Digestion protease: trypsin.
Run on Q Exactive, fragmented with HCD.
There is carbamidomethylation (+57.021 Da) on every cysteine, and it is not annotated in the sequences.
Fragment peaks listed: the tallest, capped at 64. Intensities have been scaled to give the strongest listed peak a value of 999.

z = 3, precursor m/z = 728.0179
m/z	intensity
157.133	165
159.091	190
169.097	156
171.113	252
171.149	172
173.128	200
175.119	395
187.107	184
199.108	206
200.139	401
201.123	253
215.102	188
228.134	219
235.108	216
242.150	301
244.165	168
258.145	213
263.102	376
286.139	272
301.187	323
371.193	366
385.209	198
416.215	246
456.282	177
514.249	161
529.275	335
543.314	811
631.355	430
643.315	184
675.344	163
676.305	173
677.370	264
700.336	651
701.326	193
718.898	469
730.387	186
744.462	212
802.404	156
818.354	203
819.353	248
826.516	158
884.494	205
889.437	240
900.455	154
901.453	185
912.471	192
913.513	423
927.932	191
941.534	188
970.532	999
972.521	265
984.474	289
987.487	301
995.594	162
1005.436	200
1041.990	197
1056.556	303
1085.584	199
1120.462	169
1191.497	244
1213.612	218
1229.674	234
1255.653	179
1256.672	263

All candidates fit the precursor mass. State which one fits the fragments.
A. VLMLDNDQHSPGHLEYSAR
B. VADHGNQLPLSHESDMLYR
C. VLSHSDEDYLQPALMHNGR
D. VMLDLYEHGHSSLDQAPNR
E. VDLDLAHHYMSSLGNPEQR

Selected: E, VDLDLAHHYMSSLGNPEQR.

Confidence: 99%
Matched peaks: 700.336 = y6 | 175.119 = y1 | 529.275 = y4 | 987.487 = y9 | 984.474 = y17++ | 258.145 = SLG internal | 1041.990 = y18++ | 927.932 = y16++ | 215.102 = b2 | 901.453 = b8 | 187.107 = a2 | 643.315 = y5 | 676.305 = b12-H2O++ | 900.455 = y8